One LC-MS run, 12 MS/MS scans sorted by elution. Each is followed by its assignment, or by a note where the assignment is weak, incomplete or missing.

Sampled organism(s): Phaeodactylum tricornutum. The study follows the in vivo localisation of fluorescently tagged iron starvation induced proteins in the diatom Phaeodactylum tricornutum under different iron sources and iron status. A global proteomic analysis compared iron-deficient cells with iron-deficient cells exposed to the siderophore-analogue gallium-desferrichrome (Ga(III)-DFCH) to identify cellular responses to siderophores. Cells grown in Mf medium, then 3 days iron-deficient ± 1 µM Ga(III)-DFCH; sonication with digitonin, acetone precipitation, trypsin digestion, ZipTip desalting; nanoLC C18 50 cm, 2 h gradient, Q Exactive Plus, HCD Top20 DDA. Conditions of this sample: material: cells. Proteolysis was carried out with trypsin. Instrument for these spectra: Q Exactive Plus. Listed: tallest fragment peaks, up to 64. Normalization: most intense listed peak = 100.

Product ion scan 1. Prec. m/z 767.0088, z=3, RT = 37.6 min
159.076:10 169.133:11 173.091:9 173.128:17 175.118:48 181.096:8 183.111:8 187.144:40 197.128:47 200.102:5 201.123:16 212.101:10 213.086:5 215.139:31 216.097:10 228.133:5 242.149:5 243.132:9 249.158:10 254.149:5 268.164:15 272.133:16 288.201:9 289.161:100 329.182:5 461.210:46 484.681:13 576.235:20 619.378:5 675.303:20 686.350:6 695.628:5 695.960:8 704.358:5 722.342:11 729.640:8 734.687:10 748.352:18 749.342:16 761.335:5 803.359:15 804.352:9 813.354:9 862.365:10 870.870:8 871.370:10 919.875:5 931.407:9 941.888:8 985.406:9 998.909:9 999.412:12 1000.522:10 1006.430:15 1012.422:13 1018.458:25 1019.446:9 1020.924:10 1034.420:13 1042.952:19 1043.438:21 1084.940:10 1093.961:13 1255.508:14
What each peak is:
175.118: y1 +R
289.161: y2 +N
461.210: y4 +GD
576.235: y5 +D
675.303: y6 +V
803.359: y7 +Q
1018.458: y9 +SQ
870.870: y15(2+)
1042.952: y19(2+)
695.628: y19(3+)
215.139: b2 +LT
272.133: y2-NH3
862.365: y15-NH3(2+)
919.875: y16-NH3(2+)
998.909: y18-NH3(2+)
1034.420: y19-NH3(2+)
1084.940: y20-NH3(2+)
197.128: b2-H2O
268.164: b3-H2O
187.144: a2
761.335: p-NH3(3+)
159.076: int(AS)
173.091: int(TA)
173.128: int(VT-CO)
183.111: int(VT-H2O)
201.123: int(VT)
216.097: int(SQ)
228.133: int(QV)
329.182: int(ISQ)
695.960: y19(3+) 13C
871.370: y15(2+) 13C
999.412: y18-NH3(2+) 13C
Sequences that fit:
1. LTASADNQEVTISQQVDGDNR plus a calcium ion in place of two protons (+37.947 Da), site not determined (high)
Neutral mass: 2298.005 Da

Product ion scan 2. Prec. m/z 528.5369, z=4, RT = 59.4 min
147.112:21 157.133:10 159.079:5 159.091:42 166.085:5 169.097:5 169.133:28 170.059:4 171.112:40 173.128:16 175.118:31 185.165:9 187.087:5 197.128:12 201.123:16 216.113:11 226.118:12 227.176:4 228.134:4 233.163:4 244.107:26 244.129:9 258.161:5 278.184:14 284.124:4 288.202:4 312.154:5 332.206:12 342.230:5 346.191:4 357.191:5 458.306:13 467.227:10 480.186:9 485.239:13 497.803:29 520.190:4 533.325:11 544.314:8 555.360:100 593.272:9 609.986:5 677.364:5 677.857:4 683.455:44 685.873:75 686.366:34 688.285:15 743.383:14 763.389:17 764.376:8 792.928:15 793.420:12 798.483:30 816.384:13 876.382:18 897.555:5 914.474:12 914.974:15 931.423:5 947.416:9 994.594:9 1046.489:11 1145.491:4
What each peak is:
175.118: y1 +R
288.202: y2 +L
458.306: y4 +GL
555.360: y5 +P
278.184: y5(2+)
683.455: y6 +K
342.230: y6(2+)
798.483: y7 +D
897.555: y8 +V
994.594: y9 +P
497.803: y9(2+)
332.206: y9(3+)
533.325: y10(2+) +A
743.383: y14(2+)
792.928: y15(2+) +V
914.474: y17(2+) +GW
609.986: y17(3+)
171.112: b2 +AV
763.389: b7
1046.489: b10 +PAD
169.097: int(PA)
169.133: int(PV-CO)
197.128: int(PV)
216.113: int(GW-CO)
227.176: int(LL)
244.107: int(GW)
244.129: int(DK)
284.124: int(PAD)
312.154: int(PVD)
357.191: int(IGW)
480.186: int(GWVD(na))
159.091: imm(W)
914.974: y17(2+) 13C
Sequences that fit:
1. AVIGWVDPADAPVDKPGLLR with a sodium ion in place of a proton (+21.982 Da) (unlocalised) (high)
Protein's organism: Phaeodactylum tricornutum; Neutral mass: 2110.118 Da

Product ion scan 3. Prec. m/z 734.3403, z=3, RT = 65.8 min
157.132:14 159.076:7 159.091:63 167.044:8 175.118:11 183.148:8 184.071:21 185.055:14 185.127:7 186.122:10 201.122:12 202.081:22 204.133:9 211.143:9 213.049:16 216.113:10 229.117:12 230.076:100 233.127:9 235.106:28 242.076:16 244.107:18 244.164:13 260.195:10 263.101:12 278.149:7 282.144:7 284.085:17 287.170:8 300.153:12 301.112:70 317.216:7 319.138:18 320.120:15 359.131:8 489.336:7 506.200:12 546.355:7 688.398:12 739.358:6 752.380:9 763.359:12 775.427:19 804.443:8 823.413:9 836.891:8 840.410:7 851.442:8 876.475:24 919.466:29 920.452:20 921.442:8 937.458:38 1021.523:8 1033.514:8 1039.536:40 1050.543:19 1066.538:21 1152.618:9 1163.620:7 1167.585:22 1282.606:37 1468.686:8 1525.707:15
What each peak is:
204.133: y1 +K(cam)
317.216: y2 +L
546.355: y4 +TK
804.443: y6 +EE
919.466: y7 +D
1066.538: y8 +F
1167.585: y9 +T
1282.606: y10 +D
1468.686: y11 +W
1525.707: y12 +G
763.359: y12(2+)
836.891: y13(2+) +F
230.076: b2 +ND
301.112: b3 +A
186.122: y1-H2O
213.049: b2-NH3
284.085: b3-NH3
202.081: a2
157.132: int(AI-CO)
185.127: int(AI)
201.122: int(ID-CO)
216.113: int(GW-CO)
229.117: int(ID)
235.106: int(DF-CO)
244.107: int(GW)
263.101: int(DF)
300.153: int(DAI)
320.120: int(DFG)
359.131: int(GWD)
506.200: int(DFGW)
159.091: imm(W)
Sequences that fit:
1. NDAIDFGWDTFDEETKLK(cam) (low)
2. NDAIDFGWDTFDE(cam)ETKLK (very low)
3. NDAIDFGWDTFDEE(cam)TKLK (very low)
Neutral mass: 2199.999 Da

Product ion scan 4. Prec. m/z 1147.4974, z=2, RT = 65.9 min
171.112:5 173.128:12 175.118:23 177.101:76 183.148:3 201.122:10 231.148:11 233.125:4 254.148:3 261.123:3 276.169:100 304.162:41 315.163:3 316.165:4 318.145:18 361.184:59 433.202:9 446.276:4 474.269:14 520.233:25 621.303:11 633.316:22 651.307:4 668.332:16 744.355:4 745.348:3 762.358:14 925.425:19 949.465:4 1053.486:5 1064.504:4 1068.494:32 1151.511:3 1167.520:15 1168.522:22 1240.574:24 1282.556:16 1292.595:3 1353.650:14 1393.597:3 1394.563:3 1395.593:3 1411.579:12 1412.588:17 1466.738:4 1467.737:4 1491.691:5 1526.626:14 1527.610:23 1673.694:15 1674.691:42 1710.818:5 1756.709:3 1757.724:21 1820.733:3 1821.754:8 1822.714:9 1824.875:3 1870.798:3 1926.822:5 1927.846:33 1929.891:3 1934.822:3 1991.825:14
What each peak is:
175.118: y1 +R
433.202: y3 +EE
520.233: y4 +S
633.316: y5 +L
762.358: y6 +E
925.425: y7 +Y
1053.486: y8 +Q
1167.520: y9 +N
1282.556: y10 +D
1411.579: y11 +E
1526.626: y12 +D
1673.694: y13 +F
1820.733: y14 +M(ox)
304.162: b2 +(cam)-FV
361.184: b3 +G
474.269: b4 +L
621.303: b5 +M(ox)
744.355: y6-H2O
1394.563: y11-NH3
1756.709: y14-CH4SO
1926.822: y16-CH4SO
1757.724: b14-NH3
177.101: a1
276.169: a2
446.276: a4
171.112: int(GL)
173.128: int(LS-CO)
201.122: int(LS)
261.123: int(LM(ox))
318.145: int(GLM(ox))
1412.588: y11 13C
Sequences that fit:
1. (cam)-FVGLM(ox)FDEDNQYELSEER (moderate)
Neutral mass: 2292.980 Da

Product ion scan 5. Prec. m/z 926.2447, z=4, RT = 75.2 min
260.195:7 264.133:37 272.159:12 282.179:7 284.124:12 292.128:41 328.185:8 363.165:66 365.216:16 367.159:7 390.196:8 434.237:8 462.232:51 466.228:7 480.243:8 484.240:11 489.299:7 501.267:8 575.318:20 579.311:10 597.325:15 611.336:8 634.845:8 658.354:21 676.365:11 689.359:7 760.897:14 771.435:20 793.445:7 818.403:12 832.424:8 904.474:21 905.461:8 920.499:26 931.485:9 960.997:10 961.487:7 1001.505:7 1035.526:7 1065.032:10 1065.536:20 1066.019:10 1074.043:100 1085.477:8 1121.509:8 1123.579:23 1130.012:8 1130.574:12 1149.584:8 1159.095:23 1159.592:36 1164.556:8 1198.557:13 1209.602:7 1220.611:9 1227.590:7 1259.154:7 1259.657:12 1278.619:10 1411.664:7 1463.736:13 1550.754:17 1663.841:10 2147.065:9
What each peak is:
260.195: y2 +LK
489.299: y5 +GTA
920.499: y10
1035.526: y11 +D
1164.556: y12 +E
1278.619: y13 +N
1463.736: y15 +GK
1550.754: y16 +S
1663.841: y17 +I
832.424: y17(2+)
960.997: y20(2+) +GTV
2147.065: y22 +PE
1074.043: y22(2+)
1123.579: y23(2+) +V
1159.095: y24(2+) +A
1259.154: y26(2+) +TV
292.128: b2 +(cam)-SF
363.165: b3 +A
462.232: b4 +V
575.318: b5 +L
676.365: b6 +T
904.474: b8 +LD
1065.032: y22-H2O(2+)
1065.536: y22-NH3(2+)
658.354: b6-H2O
771.435: b7-H2O
264.133: a2
434.237: a4
272.159: int(TVA)
282.179: int(PAL)
284.124: int(DPA)
484.240: int(PEGTV)
597.325: int(PEGTVI)
1159.592: y24(2+) 13C
1259.657: y26(2+) 13C
Sequences that fit:
1. (cam)-SFAVLTLDPALTVAVPEGTVISGKNEDGSTVSGTALK (moderate)
Neutral mass: 3700.950 Da

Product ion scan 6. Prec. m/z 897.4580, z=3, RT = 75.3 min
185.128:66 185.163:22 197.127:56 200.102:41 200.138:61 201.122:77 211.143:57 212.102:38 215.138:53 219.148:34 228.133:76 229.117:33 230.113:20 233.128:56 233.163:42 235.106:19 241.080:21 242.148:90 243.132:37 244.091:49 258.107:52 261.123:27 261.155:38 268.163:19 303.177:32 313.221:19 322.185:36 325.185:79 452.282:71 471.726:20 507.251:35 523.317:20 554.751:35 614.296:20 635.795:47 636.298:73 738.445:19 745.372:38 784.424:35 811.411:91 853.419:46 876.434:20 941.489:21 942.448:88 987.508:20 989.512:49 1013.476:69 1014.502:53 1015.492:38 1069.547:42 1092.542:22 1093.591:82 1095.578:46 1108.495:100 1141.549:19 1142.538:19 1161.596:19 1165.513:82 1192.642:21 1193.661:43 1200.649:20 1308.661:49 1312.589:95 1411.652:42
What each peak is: none
Sequences that fit: no reliable match
Neutral mass: 2689.352 Da

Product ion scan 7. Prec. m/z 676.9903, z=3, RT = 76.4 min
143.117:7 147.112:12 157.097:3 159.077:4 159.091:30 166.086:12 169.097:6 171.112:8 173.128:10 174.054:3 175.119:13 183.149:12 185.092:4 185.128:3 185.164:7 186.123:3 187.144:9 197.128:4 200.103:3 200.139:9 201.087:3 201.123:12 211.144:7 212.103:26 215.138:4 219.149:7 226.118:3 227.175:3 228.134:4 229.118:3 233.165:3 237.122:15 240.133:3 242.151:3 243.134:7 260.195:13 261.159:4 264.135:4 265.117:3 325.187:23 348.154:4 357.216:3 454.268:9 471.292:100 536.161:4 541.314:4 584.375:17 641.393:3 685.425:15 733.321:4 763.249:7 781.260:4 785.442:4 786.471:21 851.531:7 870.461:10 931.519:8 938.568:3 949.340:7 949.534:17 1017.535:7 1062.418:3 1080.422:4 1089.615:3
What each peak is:
147.112: y1 +K
260.195: y2 +L
471.292: y4 +PN
584.375: y5 +L
685.425: y6 +T
786.471: y7 +T
949.534: y8 +Y
781.260: b7
1080.422: b9 +WL
357.216: y3-NH3
454.268: y4-NH3
931.519: y8-H2O
763.249: b7-H2O
1062.418: b9-H2O
159.077: int(GT)
183.149: int(LP-CO)
187.144: int(TL-CO)
197.128: int(TL-H2O)
200.139: int(NL-CO)
211.144: int(LP)
212.103: int(PN)
215.138: int(TL)
228.134: int(NL)
237.122: int(YT-CO)
265.117: int(YT)
325.187: int(LPN)
536.161: int(SW(diox)DD)
159.091: imm(W)
Sequences that fit:
1. SGTSW(diox)DDWLYTTLPNLK (moderate)
Neutral mass: 2027.949 Da

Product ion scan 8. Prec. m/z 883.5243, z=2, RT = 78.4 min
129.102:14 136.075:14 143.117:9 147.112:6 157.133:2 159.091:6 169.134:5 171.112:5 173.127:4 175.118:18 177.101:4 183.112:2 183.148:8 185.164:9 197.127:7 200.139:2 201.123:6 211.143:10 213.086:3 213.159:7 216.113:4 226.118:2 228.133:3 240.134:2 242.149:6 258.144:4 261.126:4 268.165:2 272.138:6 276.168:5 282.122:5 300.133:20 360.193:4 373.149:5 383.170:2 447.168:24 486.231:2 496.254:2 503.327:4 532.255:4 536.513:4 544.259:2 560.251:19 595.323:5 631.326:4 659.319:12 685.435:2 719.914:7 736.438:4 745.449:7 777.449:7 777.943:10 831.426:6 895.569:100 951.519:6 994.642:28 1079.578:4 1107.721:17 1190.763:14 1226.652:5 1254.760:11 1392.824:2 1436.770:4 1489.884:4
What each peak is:
175.118: y1 +R
685.435: y6
895.569: y8 +PL
994.642: y9 +V
1107.721: y10 +I
1254.760: y11 +M(ox)
777.449: y13(2+) +PW(ox)
213.159: b2 +IV
659.319: b5 +PW(ox)M(ox)
1190.763: y11-CH4SO
1392.824: y12-CH4SO
1489.884: y13-CH4SO
745.449: y13-CH4SO(2+)
595.323: b5-CH4SO
185.164: a2
631.326: a5
169.134: int(VP-CO)
183.148: int(PL-CO)
197.127: int(VP)
211.143: int(PL)
242.149: int(IQ)
261.126: int(M(ox)I)
272.138: int(PW(ox)-CO)
300.133: int(PW(ox))
360.193: int(M(ox)IV)
447.168: int(PW(ox)M(ox))
560.251: int(PW(ox)M(ox)I)
159.091: imm(W)
Sequences that fit:
1. IVPW(ox)M(ox)IVPLIQGVLR (low)
2. IVP(ox)WM(ox)IVPLIQGVLR (very low)
Neutral mass: 1765.034 Da

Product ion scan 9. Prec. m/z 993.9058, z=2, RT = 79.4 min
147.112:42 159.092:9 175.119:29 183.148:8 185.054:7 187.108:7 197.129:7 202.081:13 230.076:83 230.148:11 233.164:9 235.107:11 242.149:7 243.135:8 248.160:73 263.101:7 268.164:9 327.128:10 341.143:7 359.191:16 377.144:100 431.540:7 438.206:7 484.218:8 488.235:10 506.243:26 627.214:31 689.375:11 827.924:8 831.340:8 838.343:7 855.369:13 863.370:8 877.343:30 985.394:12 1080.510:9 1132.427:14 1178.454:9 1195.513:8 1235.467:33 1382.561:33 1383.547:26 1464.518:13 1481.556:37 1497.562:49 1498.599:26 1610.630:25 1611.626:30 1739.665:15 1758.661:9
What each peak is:
147.112: y1 +K
248.160: y2 +T
506.243: y4 +EE
855.369: y7 +SFD
1178.454: y9 +WD(na)
1235.467: y10 +G
1497.562: y12 +DF
230.076: b2 +ND
377.144: b3 +F
1132.427: b9
1481.556: b12 +SFD
230.148: y2-H2O
359.191: y3-H2O
488.235: y4-H2O
838.343: y7-NH3
1464.518: b12-NH3
202.081: a2
985.394: p-NH3(2+)
235.107: int(SF)
263.101: int(DF)
159.092: imm(W)
Sequences that fit:
1. NDFIDFGWDSFDEETK with a sodium ion in place of a proton (+21.982 Da) (unlocalised) (high)
Neutral mass: 1985.797 Da

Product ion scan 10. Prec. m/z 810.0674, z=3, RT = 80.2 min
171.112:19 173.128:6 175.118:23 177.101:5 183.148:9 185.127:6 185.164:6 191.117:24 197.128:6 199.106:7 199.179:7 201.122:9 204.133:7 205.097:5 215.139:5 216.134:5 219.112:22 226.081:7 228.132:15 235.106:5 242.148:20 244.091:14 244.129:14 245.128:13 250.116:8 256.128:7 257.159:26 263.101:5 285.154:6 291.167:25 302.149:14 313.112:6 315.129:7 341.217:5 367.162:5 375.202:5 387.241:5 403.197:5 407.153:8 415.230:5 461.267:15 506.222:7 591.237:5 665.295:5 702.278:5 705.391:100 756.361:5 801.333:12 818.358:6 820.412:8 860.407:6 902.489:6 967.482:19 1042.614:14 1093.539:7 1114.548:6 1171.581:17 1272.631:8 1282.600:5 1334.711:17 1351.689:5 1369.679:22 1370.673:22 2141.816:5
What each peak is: none
Sequences that fit: not identified
Neutral mass: 2427.180 Da

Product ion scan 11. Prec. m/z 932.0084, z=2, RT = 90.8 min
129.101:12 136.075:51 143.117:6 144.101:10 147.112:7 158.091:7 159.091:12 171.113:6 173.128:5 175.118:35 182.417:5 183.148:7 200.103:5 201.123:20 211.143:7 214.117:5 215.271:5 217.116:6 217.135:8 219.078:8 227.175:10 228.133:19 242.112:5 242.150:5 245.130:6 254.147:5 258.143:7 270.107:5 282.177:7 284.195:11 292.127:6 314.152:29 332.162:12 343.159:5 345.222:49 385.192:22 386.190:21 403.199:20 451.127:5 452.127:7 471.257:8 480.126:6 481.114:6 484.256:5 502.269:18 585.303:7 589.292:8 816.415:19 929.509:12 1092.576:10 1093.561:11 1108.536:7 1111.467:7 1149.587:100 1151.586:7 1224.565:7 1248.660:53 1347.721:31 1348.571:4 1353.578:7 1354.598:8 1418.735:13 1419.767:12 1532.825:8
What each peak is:
175.118: y1 +R
345.222: y3 +GI
589.292: y5 +EN(deam)
816.415: y7 +VQ
929.509: y8 +L
1092.576: y9 +Y
1149.587: y10 +G
1248.660: y11 +V
1347.721: y12 +V
201.123: b2 +IS
332.162: b3 +M
158.091: y1-NH3
314.152: b3-H2O
173.128: a2
143.117: int(AV-CO)
171.113: int(AV)
217.135: int(ML-CO)
219.078: int(SM)
228.133: int(VQ)
245.130: int(ML)
284.195: int(LAV)
403.199: int(SMLA)
136.075: imm(Y)
Sequences that fit:
1. ISMLAVVGYLVQEN(deam)GIR (very high)
Bonds covered: 11 of 16; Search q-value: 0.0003; Neutral mass: 1862.002 Da; Order not shown by the fragments: I1-S2, L4-A5, V11-Q12, E13-N14, G15-I16

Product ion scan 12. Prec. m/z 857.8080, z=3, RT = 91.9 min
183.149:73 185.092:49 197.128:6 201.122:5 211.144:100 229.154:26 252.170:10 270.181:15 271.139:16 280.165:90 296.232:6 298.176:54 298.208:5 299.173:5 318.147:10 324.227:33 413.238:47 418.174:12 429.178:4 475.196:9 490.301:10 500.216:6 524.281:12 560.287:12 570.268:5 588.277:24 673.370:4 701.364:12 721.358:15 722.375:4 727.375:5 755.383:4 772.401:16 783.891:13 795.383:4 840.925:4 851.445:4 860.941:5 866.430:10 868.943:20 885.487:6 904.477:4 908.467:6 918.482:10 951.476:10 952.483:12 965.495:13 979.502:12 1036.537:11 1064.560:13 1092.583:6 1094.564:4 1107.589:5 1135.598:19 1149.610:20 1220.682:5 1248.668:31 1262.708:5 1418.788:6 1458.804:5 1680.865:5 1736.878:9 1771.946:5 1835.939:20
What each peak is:
229.154: y2 +LP
413.238: y4 +PS
271.139: b3 +AAQ
418.174: b4 +M(ox)
475.196: b5 +G
588.277: b6 +I
701.364: b7 +L
772.401: b8 +A
885.487: b9 +L
783.891: b14(2+)
1736.878: b16 +LG
868.943: b16(2+)
1835.939: b17 +V
918.482: b17(2+)
211.144: y2-H2O
298.176: y3-H2O
524.281: b6-CH4SO
570.268: b6-H2O
1771.946: b17-CH4SO
560.287: a6
673.370: a7
270.181: int(LGV)
299.173: int(QLG)
318.147: int(M(ox)GI)
324.227: int(PII)
Sequences that fit:
1. AAQM(ox)GILALMVH(cam)EQLGVPIIPSLP (low)
2. AAQM(ox)GILALMVHE(cam)QLGVPIIPSLP (very low)
3. AAQM(ox)GILALM(cam)VHEQLGVPIIPSLP (very low)
Neutral mass: 2570.402 Da